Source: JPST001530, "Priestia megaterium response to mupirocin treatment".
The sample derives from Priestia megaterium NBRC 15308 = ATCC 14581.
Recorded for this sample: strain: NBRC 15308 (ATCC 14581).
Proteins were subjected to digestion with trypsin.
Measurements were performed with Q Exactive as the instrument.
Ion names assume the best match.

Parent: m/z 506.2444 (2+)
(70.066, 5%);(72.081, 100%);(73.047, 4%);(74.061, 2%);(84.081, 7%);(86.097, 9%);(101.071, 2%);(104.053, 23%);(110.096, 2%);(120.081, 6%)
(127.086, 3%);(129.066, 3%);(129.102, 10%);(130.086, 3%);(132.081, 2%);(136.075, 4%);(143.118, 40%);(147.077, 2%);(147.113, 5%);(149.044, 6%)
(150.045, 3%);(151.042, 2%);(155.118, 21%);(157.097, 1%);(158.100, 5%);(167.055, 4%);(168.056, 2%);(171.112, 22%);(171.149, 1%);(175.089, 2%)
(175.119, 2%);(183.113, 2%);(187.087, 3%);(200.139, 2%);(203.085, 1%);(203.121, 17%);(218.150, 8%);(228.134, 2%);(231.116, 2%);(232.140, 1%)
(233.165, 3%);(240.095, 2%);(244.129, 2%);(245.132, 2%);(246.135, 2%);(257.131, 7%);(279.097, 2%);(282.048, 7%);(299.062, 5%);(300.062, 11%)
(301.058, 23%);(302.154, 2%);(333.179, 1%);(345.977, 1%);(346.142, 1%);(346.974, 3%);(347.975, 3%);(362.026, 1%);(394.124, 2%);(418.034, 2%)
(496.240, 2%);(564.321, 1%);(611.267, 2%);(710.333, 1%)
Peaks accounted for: 147.11: y1 +K | 218.15: y2 +A | 333.18: y3 +D | 496.24: y4 +Y | 611.27: y5 +D | 710.33: y6 +V | 171.11: b2 +VA | 302.15: b3 +M | 129.10: y1-H2O | 130.09: y1-NH3 | 200.14: y2-H2O | 143.12: a2 | 175.09: internal AM-CO | 203.09: internal AM | 203.12: internal MV-CO | 231.12: internal MV | 279.10: internal DY | 346.14: internal MVD | 394.12: internal DYD | 72.08: immonium V | 84.08: immonium K-NH3 | 104.05: immonium M | 136.08: immonium Y
Call: VAMVDYDAK 0.99
Mods: none
Molecular formula: C44H70N10O15S
Matched intensity: 61%
Backbone bonds with an ion: 7 of 8
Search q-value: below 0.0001
Organism: Priestia megaterium
Precursor neutral mass: 1010.474 Da
Order taken from the database: V1-A2